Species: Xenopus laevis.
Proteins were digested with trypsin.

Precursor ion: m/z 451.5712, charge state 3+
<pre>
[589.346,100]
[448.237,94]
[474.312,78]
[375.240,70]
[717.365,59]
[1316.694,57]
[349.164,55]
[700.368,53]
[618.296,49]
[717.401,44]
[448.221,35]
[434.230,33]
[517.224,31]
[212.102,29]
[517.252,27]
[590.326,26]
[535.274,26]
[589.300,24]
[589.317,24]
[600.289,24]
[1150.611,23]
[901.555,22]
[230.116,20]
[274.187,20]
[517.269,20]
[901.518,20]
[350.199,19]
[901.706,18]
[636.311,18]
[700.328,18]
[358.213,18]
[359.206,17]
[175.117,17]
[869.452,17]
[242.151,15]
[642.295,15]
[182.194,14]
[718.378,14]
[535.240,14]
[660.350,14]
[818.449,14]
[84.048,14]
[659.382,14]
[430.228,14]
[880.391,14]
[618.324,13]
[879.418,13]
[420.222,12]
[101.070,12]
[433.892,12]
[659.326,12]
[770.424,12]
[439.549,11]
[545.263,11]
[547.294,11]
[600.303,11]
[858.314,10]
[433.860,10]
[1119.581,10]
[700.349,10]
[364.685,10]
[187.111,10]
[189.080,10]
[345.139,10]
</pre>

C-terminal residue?
Arginine, written R.

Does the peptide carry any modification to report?
None.

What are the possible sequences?
HGPGVSTQDVTVR (very high)

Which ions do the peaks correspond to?
84.048: Imm-Q-NH3
101.070: Imm-Q
175.117: y1
187.111: internal VS
230.116: internal TQ
274.187: y2
349.164: b4
350.199: y6-H2O^2
358.213: y3-NH3
359.206: y6^2
375.240: y3
430.228: b5-H2O
448.237: b5
474.312: y4
517.252: b6-H2O
535.274: b6
589.317: y5
618.296: b7-H2O
636.311: b7
700.368: y6-NH3
717.401: y6
818.449: y7
879.418: b9

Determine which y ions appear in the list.
y1, y2, y3, y4, y5, y6 and y7.

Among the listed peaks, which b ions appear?
b4, b5, b6, b7 and b9.

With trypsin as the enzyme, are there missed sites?
Missed sites: 0.

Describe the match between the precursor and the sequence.
Expected m/z 451.5688; deviation +5.4 ppm.